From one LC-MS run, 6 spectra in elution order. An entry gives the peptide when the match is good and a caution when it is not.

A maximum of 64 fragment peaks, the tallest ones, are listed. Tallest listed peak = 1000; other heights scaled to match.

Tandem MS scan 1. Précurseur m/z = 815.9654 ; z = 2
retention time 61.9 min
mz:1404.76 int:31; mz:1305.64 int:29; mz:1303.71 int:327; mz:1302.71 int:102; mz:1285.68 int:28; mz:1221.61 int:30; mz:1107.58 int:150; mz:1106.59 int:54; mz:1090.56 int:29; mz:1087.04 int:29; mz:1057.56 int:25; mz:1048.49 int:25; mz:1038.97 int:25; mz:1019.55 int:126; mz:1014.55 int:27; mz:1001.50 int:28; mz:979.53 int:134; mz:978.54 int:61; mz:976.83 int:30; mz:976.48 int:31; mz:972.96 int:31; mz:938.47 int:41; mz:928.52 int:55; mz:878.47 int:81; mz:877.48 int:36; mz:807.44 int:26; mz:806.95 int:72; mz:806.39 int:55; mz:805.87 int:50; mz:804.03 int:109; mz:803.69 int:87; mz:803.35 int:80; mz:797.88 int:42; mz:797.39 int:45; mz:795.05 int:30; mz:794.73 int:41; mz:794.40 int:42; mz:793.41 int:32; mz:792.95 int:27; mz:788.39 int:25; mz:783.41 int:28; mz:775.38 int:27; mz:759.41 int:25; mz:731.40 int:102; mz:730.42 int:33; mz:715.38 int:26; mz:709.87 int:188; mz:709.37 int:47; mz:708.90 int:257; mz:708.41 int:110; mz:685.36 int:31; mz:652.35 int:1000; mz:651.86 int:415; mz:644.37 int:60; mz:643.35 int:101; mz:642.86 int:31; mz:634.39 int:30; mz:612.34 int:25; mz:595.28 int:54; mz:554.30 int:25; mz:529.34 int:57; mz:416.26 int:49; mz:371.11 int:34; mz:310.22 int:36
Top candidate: ITIPVQTFSN(+0.98)LQIR
Posterior probability: 98%
Molecular formula: C74H123N19O22 | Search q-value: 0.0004 | Protein: Glial fibrillary acidic protein (GFAP, P14136) | Precursor neutral mass: 1629.916 Da
Assigned peaks:
mz:1404.76 int:31 = ?; mz:1305.64 int:29 = ?; mz:1303.71 int:327 = y11; mz:1302.71 int:102 = ?; mz:1285.68 int:28 = y11-H2O; mz:1221.61 int:30 = ?; mz:1107.58 int:150 = y9; mz:1106.59 int:54 = ?; mz:1090.56 int:29 = y9-NH3; mz:1087.04 int:29 = ?; mz:1057.56 int:25 = ?; mz:1048.49 int:25 = ?; mz:1038.97 int:25 = ?; mz:1019.55 int:126 = ?; mz:1014.55 int:27 = ?; mz:1001.50 int:28 = ?; mz:979.53 int:134 = y8; mz:978.54 int:61 = ?; mz:976.83 int:30 = ?; mz:976.48 int:31 = ?; mz:972.96 int:31 = ?; mz:938.47 int:41 = ?; mz:928.52 int:55 = ?; mz:878.47 int:81 = y7; mz:877.48 int:36 = ?; mz:807.44 int:26 = prec-NH3++; mz:806.95 int:72 = prec-H2O++; mz:806.39 int:55 = ?; mz:805.87 int:50 = ?; mz:804.03 int:109 = ?; mz:803.69 int:87 = ?; mz:803.35 int:80 = ?; mz:797.88 int:42 = ?; mz:797.39 int:45 = ?; mz:795.05 int:30 = ?; mz:794.73 int:41 = ?; mz:794.40 int:42 = ?; mz:793.41 int:32 = ?; mz:792.95 int:27 = ?; mz:788.39 int:25 = ?; mz:783.41 int:28 = ?; mz:775.38 int:27 = ?; mz:759.41 int:25 = y13++; mz:731.40 int:102 = y6; mz:730.42 int:33 = ?; mz:715.38 int:26 = ?; mz:709.87 int:188 = ?; mz:709.37 int:47 = ?; mz:708.90 int:257 = y12++; mz:708.41 int:110 = ?; mz:685.36 int:31 = ?; mz:652.35 int:1000 = y11++; mz:651.86 int:415 = ?; mz:644.37 int:60 = y5; mz:643.35 int:101 = y11-H2O++; mz:642.86 int:31 = ?; mz:634.39 int:30 = b6-H2O; mz:612.34 int:25 = ?; mz:595.28 int:54 = ?; mz:554.30 int:25 = y9++; mz:529.34 int:57 = y4; mz:416.26 int:49 = y3; mz:371.11 int:34 = ?; mz:310.22 int:36 = b3-H2O

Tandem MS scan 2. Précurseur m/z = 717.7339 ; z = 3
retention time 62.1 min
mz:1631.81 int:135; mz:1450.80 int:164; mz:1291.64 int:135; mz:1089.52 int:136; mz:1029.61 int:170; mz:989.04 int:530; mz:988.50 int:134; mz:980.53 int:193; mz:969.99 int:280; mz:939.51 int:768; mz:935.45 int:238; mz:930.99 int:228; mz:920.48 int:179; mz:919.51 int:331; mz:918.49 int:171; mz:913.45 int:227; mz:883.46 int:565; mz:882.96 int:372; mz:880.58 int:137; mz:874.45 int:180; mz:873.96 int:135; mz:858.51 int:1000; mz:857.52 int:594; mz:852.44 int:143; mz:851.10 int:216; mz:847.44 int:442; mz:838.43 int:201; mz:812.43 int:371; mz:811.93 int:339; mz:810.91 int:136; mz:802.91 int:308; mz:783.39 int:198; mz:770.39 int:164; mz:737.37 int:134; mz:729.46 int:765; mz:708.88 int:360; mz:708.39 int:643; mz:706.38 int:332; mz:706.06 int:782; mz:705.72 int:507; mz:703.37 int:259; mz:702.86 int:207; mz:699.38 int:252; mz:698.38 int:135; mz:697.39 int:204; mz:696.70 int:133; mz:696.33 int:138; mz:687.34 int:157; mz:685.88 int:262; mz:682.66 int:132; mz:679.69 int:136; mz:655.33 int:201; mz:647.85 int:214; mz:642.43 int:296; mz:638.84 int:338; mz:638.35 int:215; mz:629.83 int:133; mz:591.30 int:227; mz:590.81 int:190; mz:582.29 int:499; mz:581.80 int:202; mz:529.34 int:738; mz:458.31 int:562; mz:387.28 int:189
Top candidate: QYKPVVYSNTIQ(+0.98)SLAAIVR
Posterior probability: 50%
Alternatives: QYKPVVYSN(+0.98)TIQSLAAIVR (40%)
Positional isomers that this scan does not fully resolve.
Protein: Guanine nucleotide-binding protein G(o) subunit alpha (GNAO1, P09471) | Precursor neutral mass: 2150.180 Da
Assigned peaks (first sequence):
mz:1631.81 int:135 = ?; mz:1450.80 int:164 = ?; mz:1291.64 int:135 = ?; mz:1089.52 int:136 = ?; mz:1029.61 int:170 = ?; mz:989.04 int:530 = b18++; mz:988.50 int:134 = ?; mz:980.53 int:193 = b18-NH3++; mz:969.99 int:280 = ?; mz:939.51 int:768 = b17++; mz:935.45 int:238 = ?; mz:930.99 int:228 = b17-NH3++; mz:920.48 int:179 = ?; mz:919.51 int:331 = ?; mz:918.49 int:171 = ?; mz:913.45 int:227 = ?; mz:883.46 int:565 = b16++ isotope; mz:882.96 int:372 = b16++; mz:880.58 int:137 = ?; mz:874.45 int:180 = b16-NH3++; mz:873.96 int:135 = b16-H2O++; mz:858.51 int:1000 = y8; mz:857.52 int:594 = ?; mz:852.44 int:143 = ?; mz:851.10 int:216 = ?; mz:847.44 int:442 = b15++; mz:838.43 int:201 = b15-H2O++; mz:812.43 int:371 = ?; mz:811.93 int:339 = b14++; mz:810.91 int:136 = ?; mz:802.91 int:308 = b14-H2O++; mz:783.39 int:198 = ?; mz:770.39 int:164 = ?; mz:737.37 int:134 = ?; mz:729.46 int:765 = y7; mz:708.88 int:360 = ?; mz:708.39 int:643 = ?; mz:706.38 int:332 = ?; mz:706.06 int:782 = ?; mz:705.72 int:507 = ?; mz:703.37 int:259 = ?; mz:702.86 int:207 = b12-H2O++; mz:699.38 int:252 = ?; mz:698.38 int:135 = b6-NH3; mz:697.39 int:204 = b6-H2O; mz:696.70 int:133 = ?; mz:696.33 int:138 = ?; mz:687.34 int:157 = ?; mz:685.88 int:262 = ?; mz:682.66 int:132 = ?; mz:679.69 int:136 = ?; mz:655.33 int:201 = ?; mz:647.85 int:214 = ?; mz:642.43 int:296 = y6; mz:638.84 int:338 = b11-NH3++; mz:638.35 int:215 = b11-H2O++; mz:629.83 int:133 = ?; mz:591.30 int:227 = ?; mz:590.81 int:190 = b10++; mz:582.29 int:499 = b10-NH3++; mz:581.80 int:202 = b10-H2O++; mz:529.34 int:738 = y5; mz:458.31 int:562 = y4; mz:387.28 int:189 = y3

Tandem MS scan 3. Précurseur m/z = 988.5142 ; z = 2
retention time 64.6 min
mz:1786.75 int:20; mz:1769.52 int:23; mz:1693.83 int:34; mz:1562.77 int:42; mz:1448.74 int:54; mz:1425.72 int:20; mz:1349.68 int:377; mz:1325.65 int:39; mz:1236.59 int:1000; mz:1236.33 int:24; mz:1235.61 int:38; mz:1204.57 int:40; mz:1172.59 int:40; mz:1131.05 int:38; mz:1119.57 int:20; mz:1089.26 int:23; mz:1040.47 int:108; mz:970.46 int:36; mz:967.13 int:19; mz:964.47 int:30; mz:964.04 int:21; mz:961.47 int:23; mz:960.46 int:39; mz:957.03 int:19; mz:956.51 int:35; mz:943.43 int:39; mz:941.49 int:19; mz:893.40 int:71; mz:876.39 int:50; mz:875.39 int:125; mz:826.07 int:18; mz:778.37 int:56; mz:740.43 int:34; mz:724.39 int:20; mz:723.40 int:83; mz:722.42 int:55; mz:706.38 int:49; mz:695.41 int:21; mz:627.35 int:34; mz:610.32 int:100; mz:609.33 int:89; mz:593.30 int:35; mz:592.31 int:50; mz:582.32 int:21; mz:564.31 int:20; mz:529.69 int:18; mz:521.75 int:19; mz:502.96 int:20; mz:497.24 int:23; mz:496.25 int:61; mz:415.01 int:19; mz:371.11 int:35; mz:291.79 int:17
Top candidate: ISVNNVLPVFDNLM(+15.99)Q(+0.98)QK
Posterior probability: 30%
Alternatives: ISVNNVLPVFDNLM(+15.99)QQ(+0.98)K (30%); ISVNNVLPVFDN(+0.98)LM(+15.99)QQK (25%)
Positional isomers that this scan does not fully resolve.
Protein: Cathepsin D (CTSD, P07339) | Precursor neutral mass: 1975.014 Da
Assigned peaks (first sequence):
mz:1786.75 int:20 = ?; mz:1769.52 int:23 = ?; mz:1693.83 int:34 = ?; mz:1562.77 int:42 = y13; mz:1448.74 int:54 = y12; mz:1425.72 int:20 = ?; mz:1349.68 int:377 = y11; mz:1325.65 int:39 = ?; mz:1236.59 int:1000 = y10; mz:1236.33 int:24 = ?; mz:1235.61 int:38 = ?; mz:1204.57 int:40 = ?; mz:1172.59 int:40 = y10-CH4SO; mz:1131.05 int:38 = ?; mz:1119.57 int:20 = ?; mz:1089.26 int:23 = ?; mz:1040.47 int:108 = y8; mz:970.46 int:36 = ?; mz:967.13 int:19 = ?; mz:964.47 int:30 = ?; mz:964.04 int:21 = ?; mz:961.47 int:23 = ?; mz:960.46 int:39 = ?; mz:957.03 int:19 = ?; mz:956.51 int:35 = prec-CH4SO++; mz:943.43 int:39 = ?; mz:941.49 int:19 = ?; mz:893.40 int:71 = y7; mz:876.39 int:50 = y7-NH3; mz:875.39 int:125 = y7-H2O; mz:826.07 int:18 = ?; mz:778.37 int:56 = y6; mz:740.43 int:34 = b7; mz:724.39 int:20 = ?; mz:723.40 int:83 = b7-NH3; mz:722.42 int:55 = b7-H2O; mz:706.38 int:49 = ?; mz:695.41 int:21 = ?; mz:627.35 int:34 = b6; mz:610.32 int:100 = b6-NH3; mz:609.33 int:89 = b6-H2O; mz:593.30 int:35 = ?; mz:592.31 int:50 = ?; mz:582.32 int:21 = ?; mz:564.31 int:20 = ?; mz:529.69 int:18 = ?; mz:521.75 int:19 = ?; mz:502.96 int:20 = ?; mz:497.24 int:23 = ?; mz:496.25 int:61 = ?; mz:415.01 int:19 = ?; mz:371.11 int:35 = ?; mz:291.79 int:17 = ?

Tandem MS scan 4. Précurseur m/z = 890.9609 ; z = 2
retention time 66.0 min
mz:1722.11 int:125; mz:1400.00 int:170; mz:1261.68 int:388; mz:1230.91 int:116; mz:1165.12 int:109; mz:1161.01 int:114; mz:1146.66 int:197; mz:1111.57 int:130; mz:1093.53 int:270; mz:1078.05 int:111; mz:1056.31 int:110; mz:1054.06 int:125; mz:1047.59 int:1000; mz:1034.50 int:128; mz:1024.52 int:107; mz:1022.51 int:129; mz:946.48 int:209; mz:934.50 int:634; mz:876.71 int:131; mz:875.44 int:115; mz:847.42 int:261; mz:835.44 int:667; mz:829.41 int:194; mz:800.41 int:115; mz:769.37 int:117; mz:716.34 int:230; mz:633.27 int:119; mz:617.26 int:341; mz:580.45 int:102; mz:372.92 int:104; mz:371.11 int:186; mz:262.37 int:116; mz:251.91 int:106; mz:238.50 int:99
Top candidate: EYGGLN(+0.98)VLVNN(+0.98)AAVAFK
Posterior probability: 55%
Alternatives: EYGGLN(+0.98)VLVN(+0.98)NAAVAFK (35%)
Positional isomers that this scan does not fully resolve.
Protein: Carbonyl reductase [NADPH] 3 (CBR3, O75828) | Precursor neutral mass: 1779.907 Da
Assigned peaks (first sequence):
mz:1722.11 int:125 = ?; mz:1400.00 int:170 = ?; mz:1261.68 int:388 = y12; mz:1230.91 int:116 = ?; mz:1165.12 int:109 = ?; mz:1161.01 int:114 = ?; mz:1146.66 int:197 = y11; mz:1111.57 int:130 = ?; mz:1093.53 int:270 = ?; mz:1078.05 int:111 = ?; mz:1056.31 int:110 = ?; mz:1054.06 int:125 = ?; mz:1047.59 int:1000 = y10; mz:1034.50 int:128 = ?; mz:1024.52 int:107 = ?; mz:1022.51 int:129 = ?; mz:946.48 int:209 = b9; mz:934.50 int:634 = y9; mz:876.71 int:131 = ?; mz:875.44 int:115 = ?; mz:847.42 int:261 = b8; mz:835.44 int:667 = y8; mz:829.41 int:194 = b8-H2O; mz:800.41 int:115 = ?; mz:769.37 int:117 = ?; mz:716.34 int:230 = ?; mz:633.27 int:119 = ?; mz:617.26 int:341 = b6-H2O; mz:580.45 int:102 = ?; mz:372.92 int:104 = ?; mz:371.11 int:186 = ?; mz:262.37 int:116 = ?; mz:251.91 int:106 = ?; mz:238.50 int:99 = ?

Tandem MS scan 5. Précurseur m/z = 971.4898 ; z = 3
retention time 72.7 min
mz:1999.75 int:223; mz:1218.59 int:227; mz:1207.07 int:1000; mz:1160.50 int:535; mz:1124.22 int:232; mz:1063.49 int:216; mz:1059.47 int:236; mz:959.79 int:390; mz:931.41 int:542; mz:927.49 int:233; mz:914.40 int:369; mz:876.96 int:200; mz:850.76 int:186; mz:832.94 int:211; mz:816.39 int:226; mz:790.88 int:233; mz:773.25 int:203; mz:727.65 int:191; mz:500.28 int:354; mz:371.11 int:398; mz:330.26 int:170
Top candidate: KPSETQELVQ(+0.98)QVLSLATQDSDNPDLR
Posterior probability: 20%
Alternatives: KPSETQELVQQ(+0.98)VLSLATQDSDNPDLR (20%); KPSETQ(+0.98)ELVQQVLSLATQDSDNPDLR (15%)
Positional isomers that this scan does not fully resolve.
Precursor neutral mass: 2911.448 Da
Assigned peaks (first sequence):
mz:1999.75 int:223 = ?; mz:1218.59 int:227 = ?; mz:1207.07 int:1000 = b22++; mz:1160.50 int:535 = y10; mz:1124.22 int:232 = ?; mz:1063.49 int:216 = ?; mz:1059.47 int:236 = y9; mz:959.79 int:390 = ?; mz:931.41 int:542 = y8; mz:927.49 int:233 = b17++; mz:914.40 int:369 = y8-NH3; mz:876.96 int:200 = b16++; mz:850.76 int:186 = ?; mz:832.94 int:211 = b15-NH3++; mz:816.39 int:226 = y7; mz:790.88 int:233 = ?; mz:773.25 int:203 = ?; mz:727.65 int:191 = ?; mz:500.28 int:354 = y4; mz:371.11 int:398 = ?; mz:330.26 int:170 = ?

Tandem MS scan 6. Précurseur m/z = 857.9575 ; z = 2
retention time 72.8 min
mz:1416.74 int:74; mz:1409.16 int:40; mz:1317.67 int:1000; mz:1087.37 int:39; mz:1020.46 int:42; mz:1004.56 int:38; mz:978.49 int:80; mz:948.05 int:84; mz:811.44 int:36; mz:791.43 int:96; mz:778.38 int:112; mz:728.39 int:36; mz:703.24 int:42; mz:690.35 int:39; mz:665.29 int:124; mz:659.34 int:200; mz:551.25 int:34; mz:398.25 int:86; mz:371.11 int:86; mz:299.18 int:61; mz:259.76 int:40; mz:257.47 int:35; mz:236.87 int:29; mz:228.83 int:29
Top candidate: GQLVPLETVLDM(+15.99)LRD
Posterior probability: 90%
Molecular formula: C74H127N19O25S | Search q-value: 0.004 | Protein: Adenylate kinase isoenzyme 1 (AK1, P00568) | Precursor neutral mass: 1713.900 Da
Assigned peaks:
mz:1416.74 int:74 = y12; mz:1409.16 int:40 = ?; mz:1317.67 int:1000 = y11; mz:1087.37 int:39 = ?; mz:1020.46 int:42 = ?; mz:1004.56 int:38 = ?; mz:978.49 int:80 = y8; mz:948.05 int:84 = ?; mz:811.44 int:36 = ?; mz:791.43 int:96 = b14++; mz:778.38 int:112 = y6; mz:728.39 int:36 = ?; mz:703.24 int:42 = ?; mz:690.35 int:39 = ?; mz:665.29 int:124 = y5; mz:659.34 int:200 = y11++; mz:551.25 int:34 = ?; mz:398.25 int:86 = ?; mz:371.11 int:86 = ?; mz:299.18 int:61 = ?; mz:259.76 int:40 = ?; mz:257.47 int:35 = ?; mz:236.87 int:29 = ?; mz:228.83 int:29 = ?

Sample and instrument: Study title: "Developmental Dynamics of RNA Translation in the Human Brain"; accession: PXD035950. The sample was sourced from Homo sapiens. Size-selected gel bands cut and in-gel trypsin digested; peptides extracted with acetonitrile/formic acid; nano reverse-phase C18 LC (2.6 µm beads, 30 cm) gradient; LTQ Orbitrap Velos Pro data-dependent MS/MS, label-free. Recorded for this sample: material: cerebral cortex; time: adult. The protease here was trypsin. Data were collected with CID fragmentation on LTQ Orbitrap Velos.